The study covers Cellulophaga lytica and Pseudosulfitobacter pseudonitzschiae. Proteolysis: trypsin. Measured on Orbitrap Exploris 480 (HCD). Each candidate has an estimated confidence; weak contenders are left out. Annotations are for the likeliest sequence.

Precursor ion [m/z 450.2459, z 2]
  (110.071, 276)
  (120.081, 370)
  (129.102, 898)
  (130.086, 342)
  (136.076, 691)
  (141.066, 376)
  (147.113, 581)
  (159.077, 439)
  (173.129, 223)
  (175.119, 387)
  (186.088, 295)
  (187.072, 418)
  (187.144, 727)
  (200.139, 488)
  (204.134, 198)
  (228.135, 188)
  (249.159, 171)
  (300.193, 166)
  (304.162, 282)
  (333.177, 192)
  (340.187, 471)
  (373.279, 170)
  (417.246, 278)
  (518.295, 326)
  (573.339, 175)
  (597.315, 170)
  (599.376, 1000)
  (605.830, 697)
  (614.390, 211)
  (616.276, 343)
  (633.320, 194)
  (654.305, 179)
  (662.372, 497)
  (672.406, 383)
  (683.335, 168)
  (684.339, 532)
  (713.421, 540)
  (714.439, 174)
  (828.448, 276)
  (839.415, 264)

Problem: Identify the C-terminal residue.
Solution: Lysine, i.e. K.

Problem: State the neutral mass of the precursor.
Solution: First m/z − 1.00728, then × 2: 898.477 Da.

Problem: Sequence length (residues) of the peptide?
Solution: 8 amino acid residues.

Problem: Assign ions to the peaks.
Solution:
599.376,y5
129.102,y1-H2O
147.113,y1
713.421,y6
340.187,int(PEL)
159.077,a2
187.072,b2
130.086,y1-NH3
828.448,y7
373.279,y3
300.193,y5++

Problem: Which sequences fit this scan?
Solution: ADNPELLK, 99%

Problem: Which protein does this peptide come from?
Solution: UDP-N-acetylmuramate--L-alanine ligase (Celly_2122, F0REG8, Cellulophaga lytica), residues 74 to 81.

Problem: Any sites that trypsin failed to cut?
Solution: Missed cleavages: none.

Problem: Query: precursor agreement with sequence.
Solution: The theoretical m/z is 450.2453, which gives an error of +1.4 ppm.